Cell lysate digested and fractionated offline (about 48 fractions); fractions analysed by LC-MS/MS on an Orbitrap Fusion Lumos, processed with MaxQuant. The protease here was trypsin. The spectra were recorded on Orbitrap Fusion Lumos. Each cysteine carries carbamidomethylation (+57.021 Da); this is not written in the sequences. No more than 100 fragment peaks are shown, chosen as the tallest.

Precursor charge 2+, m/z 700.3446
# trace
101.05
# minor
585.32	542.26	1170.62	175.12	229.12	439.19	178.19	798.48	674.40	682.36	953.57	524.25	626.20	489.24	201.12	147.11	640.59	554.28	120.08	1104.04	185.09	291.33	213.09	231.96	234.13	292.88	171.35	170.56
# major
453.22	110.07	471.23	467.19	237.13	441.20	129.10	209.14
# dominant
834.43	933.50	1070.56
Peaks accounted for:
* 110.07 = Imm-H
* 175.12 = y1
* 209.14 = int(VH-CO)
* 237.13 = int(VH)
* 467.19 = b4
* 585.32 = y9(2+)
* 674.40 = y5
* 834.43 = y6
* 933.50 = y7
* 1070.56 = y8
Ranked matches:
- DDVHVCILCLR [99%]
PTMs: only the fixed ones
Calculated mass: 1398.6748 Da
Error: -0.1 ppm
Share of listed intensity explained: 56%
Backbone bonds with an ion: 6 of 10
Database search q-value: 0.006
Neutral mass: 1398.675 Da